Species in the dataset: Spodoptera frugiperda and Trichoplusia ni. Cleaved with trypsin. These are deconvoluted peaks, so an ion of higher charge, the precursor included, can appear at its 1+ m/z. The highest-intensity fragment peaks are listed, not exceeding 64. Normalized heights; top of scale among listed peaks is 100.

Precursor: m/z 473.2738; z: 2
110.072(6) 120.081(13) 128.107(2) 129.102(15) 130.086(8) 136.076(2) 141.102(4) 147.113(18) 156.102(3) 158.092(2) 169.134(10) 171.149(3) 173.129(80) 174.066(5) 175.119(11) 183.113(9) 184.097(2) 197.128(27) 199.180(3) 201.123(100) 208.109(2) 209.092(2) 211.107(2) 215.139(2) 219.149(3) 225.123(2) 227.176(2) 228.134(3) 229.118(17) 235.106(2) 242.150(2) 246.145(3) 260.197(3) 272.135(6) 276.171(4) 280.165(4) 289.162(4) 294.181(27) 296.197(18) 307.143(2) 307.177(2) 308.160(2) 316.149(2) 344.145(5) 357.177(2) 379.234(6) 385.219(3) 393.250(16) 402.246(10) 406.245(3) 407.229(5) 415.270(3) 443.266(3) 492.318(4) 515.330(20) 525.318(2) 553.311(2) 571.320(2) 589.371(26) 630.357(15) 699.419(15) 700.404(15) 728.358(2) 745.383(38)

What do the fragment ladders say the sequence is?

At charge 2+, a precursor m/z of 473.2738 gives a neutral mass of 944.533 Da.

The y series goes from the C-terminus, and its starting value is water plus a proton (19.018):
y1 147.113: +128.095 = K
y2 294.181: +147.068 = F
y3 393.250: +99.069 = V
y4 492.318: +99.068 = V
y5 589.371: +97.053 = P
From the final y ion to the whole peptide (MH+): 356.17 = a gap of unknown composition

b ions: N-terminus first, starting mass one proton (1.007):
b2 229.118: +228.111 = a gap consistent with D + L/I, or E + V, or M + P
b3 357.177: +128.059 = Q

Partial sequence: <gap 228.111>QPVVFK.

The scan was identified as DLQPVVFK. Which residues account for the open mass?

The gap of 228.111 is DL, calculated 228.111.
Whole peptide: calculated 944.533 Da, measured 944.533.

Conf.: firm, 99%
Explained peaks: y1 at 147.113, y2 at 294.181, y3 at 393.250, y4 at 492.318, y5 at 589.371, b2 at 229.118, b3 at 357.177, y1-H2O at 129.102, y1-NH3 at 130.086, y2-H2O at 276.171, y6-NH3 at 700.404, b2-H2O at 211.107, a2 at 201.123, internal PVV at 296.197, internal PVVF at 443.266, immonium F at 120.081